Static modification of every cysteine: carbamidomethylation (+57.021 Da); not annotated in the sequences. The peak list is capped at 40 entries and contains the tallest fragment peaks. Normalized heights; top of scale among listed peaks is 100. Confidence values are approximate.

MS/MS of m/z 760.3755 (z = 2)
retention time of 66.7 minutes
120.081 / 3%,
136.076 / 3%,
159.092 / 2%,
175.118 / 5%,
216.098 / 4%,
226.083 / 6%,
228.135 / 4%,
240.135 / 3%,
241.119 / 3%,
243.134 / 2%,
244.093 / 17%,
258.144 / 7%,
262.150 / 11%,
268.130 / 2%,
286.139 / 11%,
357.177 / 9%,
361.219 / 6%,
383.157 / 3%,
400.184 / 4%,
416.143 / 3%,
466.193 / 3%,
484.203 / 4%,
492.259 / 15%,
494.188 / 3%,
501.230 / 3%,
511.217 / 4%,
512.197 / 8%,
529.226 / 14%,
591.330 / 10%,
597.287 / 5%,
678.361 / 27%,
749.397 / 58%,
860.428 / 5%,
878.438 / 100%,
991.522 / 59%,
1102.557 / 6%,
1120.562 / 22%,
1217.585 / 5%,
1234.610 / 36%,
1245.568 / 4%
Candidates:
1. DGINELEASVMVSR [near certain]
Theoretical neutral mass: 1518.7348 Da
Precursor error: +1.1 ppm
Share of listed intensity explained: 93%
Cleavages seen: 11 of 13
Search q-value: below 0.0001
Protein match: L-asparaginase (SMACR_03341, A0A8S8ZIP1)
Position in protein: 100-113
Species: Sordaria macrospora
Observed mass: 1518.736 Da
Stretches of unproven order: D1-I3
Marked peaks:
120.081 / 3% (?),
136.076 / 3% (?),
159.092 / 2% (?),
175.118 / 5% (y1),
216.098 / 4% (int. NE-CO),
226.083 / 6% (int. NE-H2O),
228.135 / 4% (int. IN),
240.135 / 3% (?),
241.119 / 3% (?),
243.134 / 2% (int. EL),
244.093 / 17% (int. NE),
258.144 / 7% (a3),
262.150 / 11% (y2),
268.130 / 2% (b3-H2O),
286.139 / 11% (b3),
357.177 / 9% (int. INE),
361.219 / 6% (y3),
383.157 / 3% (b4-NH3),
400.184 / 4% (b4),
416.143 / 3% (?),
466.193 / 3% (?),
484.203 / 4% (?),
492.259 / 15% (y4),
494.188 / 3% (?),
501.230 / 3% (a5),
511.217 / 4% (b5-H2O),
512.197 / 8% (b5-NH3),
529.226 / 14% (b5),
591.330 / 10% (y5),
597.287 / 5% (?),
678.361 / 27% (y6),
749.397 / 58% (y7),
860.428 / 5% (y8-H2O),
878.438 / 100% (y8),
991.522 / 59% (y9),
1102.557 / 6% (y10-H2O),
1120.562 / 22% (y10),
1217.585 / 5% (y11-NH3),
1234.610 / 36% (y11),
1245.568 / 4% (?)

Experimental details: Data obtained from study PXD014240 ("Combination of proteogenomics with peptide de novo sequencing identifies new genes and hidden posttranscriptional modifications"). Biological source: Sordaria macrospora. Experimental condition: strain: R19027 (wild type); genotype: wild type; genome: PRJNA391581; material: mycelium; time: 7 days; medium: BMM liquid medium; method: trypsin digestion, pH 8. Peptides were generated by digestion with trypsin.